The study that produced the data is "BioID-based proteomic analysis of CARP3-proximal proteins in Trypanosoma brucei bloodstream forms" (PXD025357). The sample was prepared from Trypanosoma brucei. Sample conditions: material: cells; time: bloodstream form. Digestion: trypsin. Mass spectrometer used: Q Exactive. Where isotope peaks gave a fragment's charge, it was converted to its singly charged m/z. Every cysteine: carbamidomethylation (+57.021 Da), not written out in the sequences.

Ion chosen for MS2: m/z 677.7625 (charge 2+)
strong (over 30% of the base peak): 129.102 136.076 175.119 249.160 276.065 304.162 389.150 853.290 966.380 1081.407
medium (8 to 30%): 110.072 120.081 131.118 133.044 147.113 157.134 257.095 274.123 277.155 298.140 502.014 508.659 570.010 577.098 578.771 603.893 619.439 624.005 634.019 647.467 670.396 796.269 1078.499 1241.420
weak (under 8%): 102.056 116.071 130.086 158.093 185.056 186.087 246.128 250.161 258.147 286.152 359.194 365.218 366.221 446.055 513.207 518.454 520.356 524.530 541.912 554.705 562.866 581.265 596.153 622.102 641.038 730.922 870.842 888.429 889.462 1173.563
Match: ICDLGGCCDER
Confidence in the match: 99%
Molecular formula: C50H83N17O21S3
Monoisotopic mass: 1353.5112 Da
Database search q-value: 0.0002
Observed mass: 1353.510 Da
Order taken from the database: I1-C2, G6-D9
Assignments: [(102.056, "imm. E"), (133.044, "imm. C(cam)"), (158.093, "y1-NH3"), (175.119, "y1"), (246.128, "a2"), (274.123, "b2"), (276.065, "internal-CD"), (286.152, "y2-H2O"), (304.162, "y2"), (389.150, "b3"), (796.269, "y6"), (853.290, "y7"), (966.380, "y8"), (1081.407, "y9")]